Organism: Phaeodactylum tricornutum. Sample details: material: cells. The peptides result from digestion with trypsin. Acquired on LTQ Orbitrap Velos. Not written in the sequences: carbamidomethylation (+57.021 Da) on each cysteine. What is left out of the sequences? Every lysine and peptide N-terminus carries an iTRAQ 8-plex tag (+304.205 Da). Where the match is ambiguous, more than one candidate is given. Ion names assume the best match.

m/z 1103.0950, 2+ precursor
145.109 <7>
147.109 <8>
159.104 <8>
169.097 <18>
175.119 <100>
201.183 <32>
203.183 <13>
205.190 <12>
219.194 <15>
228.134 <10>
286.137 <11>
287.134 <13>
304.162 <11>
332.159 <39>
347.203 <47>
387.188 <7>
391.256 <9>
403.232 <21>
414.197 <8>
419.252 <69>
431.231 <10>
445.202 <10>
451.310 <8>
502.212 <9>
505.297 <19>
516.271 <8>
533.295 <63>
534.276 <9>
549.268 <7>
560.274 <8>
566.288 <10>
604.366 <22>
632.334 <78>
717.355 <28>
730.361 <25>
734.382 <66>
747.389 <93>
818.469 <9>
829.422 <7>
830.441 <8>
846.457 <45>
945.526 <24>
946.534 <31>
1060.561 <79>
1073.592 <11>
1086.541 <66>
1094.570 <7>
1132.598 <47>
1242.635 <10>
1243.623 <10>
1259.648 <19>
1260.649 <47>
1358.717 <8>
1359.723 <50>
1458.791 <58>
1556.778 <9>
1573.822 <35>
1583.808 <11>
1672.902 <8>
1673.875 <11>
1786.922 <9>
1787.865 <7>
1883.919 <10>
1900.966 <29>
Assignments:
* 175.119 = y1+ +R
* 304.162 = y2+ +E
* 403.232 = y3+ +V
* 566.288 = y4+ +Y
* 734.382 = y6+ +PA
* 946.534 = y8+ +VL
* 1132.598 = y10+ +GE
* 1260.649 = y11+ +Q
* 1359.723 = y12+ +V
* 1458.791 = y13+ +V
* 1573.822 = y14+ +D
* 1672.902 = y15+ +V
* 1786.922 = y16+ +N
* 419.252 = b1+ +N
* 533.295 = b2+ +N
* 747.389 = b4+ +VD
* 846.457 = b5+ +V
* 945.526 = b6+ +V
* 1073.592 = b7+ +Q
* 1259.648 = b9+ +GE
* 1358.717 = b10+ +V
* 287.134 = y2-NH3+
* 549.268 = y4-NH3+
* 717.355 = y6-NH3+
* 830.441 = y7-NH3+
* 1243.623 = y11-NH3+
* 1556.778 = y14-NH3+
* 516.271 = b2-NH3+
* 730.361 = b4-NH3+
* 829.422 = b5-NH3+
* 1242.635 = b9-NH3+
* 391.256 = a1+
* 505.297 = a2+
* 604.366 = a3+
* 818.469 = a5+
* 1094.570 = precursor-NH3++
* 169.097 = internal-PA
* 228.134 = internal-VQ
* 286.137 = internal-GEV
* 332.159 = internal-PAY
* 414.197 = internal-VQGE
* 431.231 = internal-PAYV
* 560.274 = internal-PAYVE
Shortlist:
- NNVDVVQGEVLPAYVER (confident)
Mods: only the fixed ones
Calculated mass: 2204.1744 Da
Explained intensity: 70%
Species: Phaeodactylum tricornutum
Observed mass: 2204.175 Da